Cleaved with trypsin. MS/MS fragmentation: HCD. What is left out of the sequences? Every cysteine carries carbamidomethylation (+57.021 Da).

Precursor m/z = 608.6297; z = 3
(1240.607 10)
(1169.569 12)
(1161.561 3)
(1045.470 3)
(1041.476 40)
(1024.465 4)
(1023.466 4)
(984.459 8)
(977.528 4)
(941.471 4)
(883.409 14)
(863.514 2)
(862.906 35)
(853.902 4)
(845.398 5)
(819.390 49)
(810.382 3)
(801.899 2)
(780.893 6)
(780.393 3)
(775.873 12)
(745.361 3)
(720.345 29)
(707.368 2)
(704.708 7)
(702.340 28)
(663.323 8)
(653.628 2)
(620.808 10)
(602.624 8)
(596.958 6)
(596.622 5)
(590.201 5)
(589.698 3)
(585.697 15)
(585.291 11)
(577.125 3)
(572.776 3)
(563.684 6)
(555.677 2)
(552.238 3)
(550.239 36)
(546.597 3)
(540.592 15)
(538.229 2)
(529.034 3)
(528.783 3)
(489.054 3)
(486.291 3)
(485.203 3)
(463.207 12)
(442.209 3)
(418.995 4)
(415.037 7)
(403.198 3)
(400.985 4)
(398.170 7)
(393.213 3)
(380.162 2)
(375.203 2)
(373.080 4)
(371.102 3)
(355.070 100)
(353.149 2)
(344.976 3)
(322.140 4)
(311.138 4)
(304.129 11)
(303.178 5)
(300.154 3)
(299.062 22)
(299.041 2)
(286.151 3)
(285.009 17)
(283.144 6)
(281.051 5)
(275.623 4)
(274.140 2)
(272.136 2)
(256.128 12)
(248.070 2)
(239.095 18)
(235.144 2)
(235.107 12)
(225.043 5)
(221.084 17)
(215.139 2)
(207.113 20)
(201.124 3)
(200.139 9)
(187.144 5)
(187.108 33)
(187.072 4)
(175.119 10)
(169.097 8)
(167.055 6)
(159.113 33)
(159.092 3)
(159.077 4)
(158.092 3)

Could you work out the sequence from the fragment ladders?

Taking the precursor at m/z 608.6297 with its charge of 3+, we get a neutral mass of 1822.867 Da.

y ions read from the C-terminal end; the starting point is water plus a proton (19.018):
y1 175.119: +156.101 = R
y2 303.178: +128.059 = Q
y3 463.207: +160.029 = C(+57.02)
y4 550.239: +87.032 = S
y5 663.323: +113.084 = L/I
y6 720.345: +57.022 = G
y7 883.409: +163.064 = Y
y8 984.459: +101.050 = T
y9 1041.476: +57.017 = G
y10 1169.569: +128.093 = K
y11 1240.607: +71.038 = A
From the final y ion to the whole peptide (MH+): 583.27 = a stretch that the mass alone does not identify

Start at 1.007 (a proton) and follow the b series from the N-terminus:
b2 187.108: +186.101 = perhaps S + V (order unknown)
b3 274.140: +87.032 = S
b(n) 941.471: +667.331 = a stretch that the mass alone does not identify
b(n) 1161.561: +220.090 = perhaps G + Y (order unknown)

b 274.140 plus y 1240.607 differs from the neutral mass plus two protons by 310.13 = perhaps F + Y (order unknown)

Partial sequence: <gap 186.101>S<gap 310.13>AKGTYGLSCQR. I and L are not distinguished.

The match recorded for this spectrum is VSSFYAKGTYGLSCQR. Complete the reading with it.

VS weighs 186.100, for the gap of 186.101.
FY weighs 310.132, for the gap of 310.13.
Total: 1822.867 Da calculated, 1822.867 Da from the precursor.

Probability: 99%
Fragment matches:
158.09  y1-NH3
159.08  int(GT)
159.11  a2
169.10  b2-H2O
175.12  y1
187.11  b2
200.14  int(AK)
201.12  int(LS)
207.11  int(SF-CO)
235.11  int(SF)
248.07  int(SC)
256.13  b3-H2O
274.14  b3
275.62  y4^2+
283.14  int(FY-CO)
286.15  y2-NH3
303.18  y2
304.13  int(SSF-H2O)
311.14  int(FY)
322.14  int(SSF)
380.16  int(SFY-H2O)
398.17  int(SFY)
403.20  b4-H2O
442.21  y7^2+
463.21  y3
485.20  int(SSFY)
546.60  y14^3+
550.24  y4
585.29  y10^2+
602.62  prec-H2O^3+
620.81  y11^2+
663.32  y5
702.34  y12^2+
720.35  y6
775.87  y13^2+
810.38  y14-H2O^2+
819.39  y14^2+
853.90  y15-H2O^2+
862.91  y15^2+
883.41  y7
941.47  b9
984.46  y8
1023.47  y9-H2O
1024.47  y9-H2O isotope
1041.48  y9
1161.56  b11
1169.57  y10
1240.61  y11